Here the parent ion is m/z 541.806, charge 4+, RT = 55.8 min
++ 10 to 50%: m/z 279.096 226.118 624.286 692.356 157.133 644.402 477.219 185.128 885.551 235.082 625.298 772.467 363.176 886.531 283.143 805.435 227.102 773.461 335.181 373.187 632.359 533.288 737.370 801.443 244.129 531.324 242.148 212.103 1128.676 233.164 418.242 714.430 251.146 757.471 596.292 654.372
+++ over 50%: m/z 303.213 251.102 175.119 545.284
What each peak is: 303.213 [y2]; 175.119 [y1]; 226.118 [int(GSV-18)]; 624.286 [b5]; 644.402 [y5]; 477.219 [b4]; 885.551 [y7]; 235.082 [b2-17]; 772.467 [y6]; 363.176 [int(HPQ)]; 373.187 [int(PQF)]; 737.370 [b6]; 244.129 [int(GSV)]; 531.324 [y4]; 242.148 [int(LAG)]; 1128.676 [y10]; 418.242 [y3]; 714.430 [y13^2+]; 596.292 [a5]
Peptide call: NHPQFLAGK[Carbamyl]GSVLQILDKR (confidence 85%); or anything else (confidence 15%)
Theoretical neutral mass: 2163.1913 Da
Share of listed intensity explained: 49%
Bond coverage: 11 of 18
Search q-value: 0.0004
Measured neutral mass: 2163.195 Da

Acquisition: Cleaved with trypsin. Fragmentation mode: HCD.